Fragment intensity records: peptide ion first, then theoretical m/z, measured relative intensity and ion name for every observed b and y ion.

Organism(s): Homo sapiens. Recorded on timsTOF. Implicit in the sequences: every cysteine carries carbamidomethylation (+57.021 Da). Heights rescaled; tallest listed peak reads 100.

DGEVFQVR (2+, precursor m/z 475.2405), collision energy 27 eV
302.098	55	b(3)
402.246	55	y(3)
549.314	100	y(4)
648.383	62	y(5)
777.425	61	y(6)
834.447	46	y(7)

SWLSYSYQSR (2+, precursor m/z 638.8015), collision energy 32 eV
274.119	46	b(2)
387.203	61	b(3)
390.210	78	y(3)
553.273	37	y(4)
640.305	47	y(5)
803.368	100	y(6)
890.400	73	y(7)
1003.484	33	y(8)

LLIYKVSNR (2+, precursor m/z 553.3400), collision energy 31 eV
227.175	43	b(2)
340.259	55	b(3)
376.194	35	y(3)
475.262	66	y(4)
603.357	57	y(5)
766.421	100	y(6)
879.505	48	y(7)